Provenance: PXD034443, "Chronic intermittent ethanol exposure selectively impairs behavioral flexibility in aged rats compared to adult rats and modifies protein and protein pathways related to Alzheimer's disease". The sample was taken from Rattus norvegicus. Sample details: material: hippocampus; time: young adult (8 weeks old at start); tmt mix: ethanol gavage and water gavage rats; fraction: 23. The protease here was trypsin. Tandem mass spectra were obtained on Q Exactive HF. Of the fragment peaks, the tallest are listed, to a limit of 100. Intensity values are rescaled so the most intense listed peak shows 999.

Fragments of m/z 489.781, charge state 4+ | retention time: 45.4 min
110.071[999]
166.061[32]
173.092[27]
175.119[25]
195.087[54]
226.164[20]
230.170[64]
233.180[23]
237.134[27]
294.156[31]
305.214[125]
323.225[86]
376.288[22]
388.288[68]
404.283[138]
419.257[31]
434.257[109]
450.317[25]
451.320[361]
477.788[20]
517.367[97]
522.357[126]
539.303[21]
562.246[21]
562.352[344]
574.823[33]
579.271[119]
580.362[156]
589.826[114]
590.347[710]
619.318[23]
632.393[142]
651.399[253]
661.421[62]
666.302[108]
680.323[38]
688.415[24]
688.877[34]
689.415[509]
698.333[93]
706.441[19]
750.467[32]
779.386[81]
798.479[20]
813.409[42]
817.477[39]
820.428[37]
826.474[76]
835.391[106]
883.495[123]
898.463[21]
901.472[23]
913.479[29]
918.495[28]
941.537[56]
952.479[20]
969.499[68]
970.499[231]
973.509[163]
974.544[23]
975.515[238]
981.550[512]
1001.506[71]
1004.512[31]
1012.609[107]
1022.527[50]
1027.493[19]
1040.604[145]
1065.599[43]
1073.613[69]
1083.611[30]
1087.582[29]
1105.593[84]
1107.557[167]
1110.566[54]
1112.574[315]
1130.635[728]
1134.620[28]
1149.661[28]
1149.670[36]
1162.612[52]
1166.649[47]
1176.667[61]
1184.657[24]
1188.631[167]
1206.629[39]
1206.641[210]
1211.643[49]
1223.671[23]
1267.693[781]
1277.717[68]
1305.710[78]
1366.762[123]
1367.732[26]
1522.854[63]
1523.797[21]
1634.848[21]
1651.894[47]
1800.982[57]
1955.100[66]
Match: no peptide assigned